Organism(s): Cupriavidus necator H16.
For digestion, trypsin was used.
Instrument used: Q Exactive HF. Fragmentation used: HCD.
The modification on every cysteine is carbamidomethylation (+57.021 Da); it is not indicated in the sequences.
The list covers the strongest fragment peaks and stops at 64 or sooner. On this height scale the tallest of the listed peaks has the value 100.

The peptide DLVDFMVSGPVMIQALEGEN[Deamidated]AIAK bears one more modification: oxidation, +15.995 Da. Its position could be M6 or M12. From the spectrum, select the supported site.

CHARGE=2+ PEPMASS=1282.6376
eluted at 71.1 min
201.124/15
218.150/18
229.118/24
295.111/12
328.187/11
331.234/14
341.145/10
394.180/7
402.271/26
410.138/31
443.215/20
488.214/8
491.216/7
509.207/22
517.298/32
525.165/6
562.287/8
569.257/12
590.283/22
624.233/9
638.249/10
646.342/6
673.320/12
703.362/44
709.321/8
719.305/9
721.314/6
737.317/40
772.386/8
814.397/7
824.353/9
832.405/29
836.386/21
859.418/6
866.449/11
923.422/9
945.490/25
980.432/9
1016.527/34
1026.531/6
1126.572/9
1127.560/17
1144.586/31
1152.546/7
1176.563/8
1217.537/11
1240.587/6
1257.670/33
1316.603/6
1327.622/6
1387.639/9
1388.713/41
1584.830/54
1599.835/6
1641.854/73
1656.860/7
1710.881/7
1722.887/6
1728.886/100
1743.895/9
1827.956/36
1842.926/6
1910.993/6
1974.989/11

M6 fits y15+ at 1584.830, y16+ at 1641.854 and y17+ at 1728.886; the alternative, M12, fails to. Site = M6; peptide = DLVDFM[Oxidation]VSGPVMIQALEGEN[Deamidated]AIAK.

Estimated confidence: secure, 99%
Interpreted peaks: y2+ +AK 218.150; y3+ +I 331.234; y4+ +A 402.271; y5+ +N[Deamidated] 517.298; y6+ +E 646.342; y7+ +G 703.362; y8+ +E 832.405; y9+ +L 945.490; y10+ +A 1016.527; y11+ +Q 1144.586; y12+ +I 1257.670; y13+ +M 1388.713; y15+ +PV 1584.830; y16+ +G 1641.854; y17+ +S 1728.886; y18+ +V 1827.956; y19+ +M[Oxidation] 1974.989; b2+ +DL 229.118; b3+ +V 328.187; b4+ +D 443.215; b5+ +F 590.283; b6+ +M[Oxidation] 737.317; b7+ +V 836.386; b8+ +S 923.422; b9+ +G 980.432; b11+ +PV 1176.563; y8-H2O+ 814.397; y11-H2O+ 1126.572; y11-NH3+ 1127.560; y17-H2O+ 1710.881; y19-CH4SO+ 1910.993; b6-CH4SO+ 673.320; b6-H2O+ 719.305; b7-CH4SO+ 772.386; b8-CH4SO+ 859.418; a2+ 201.124; a5+ 562.287; a6+ 709.321; FM[Oxidation] internal 295.111; FM[Oxidation]V internal 394.180; DFM[Oxidation] internal 410.138; VDFM[Oxidation] internal 509.207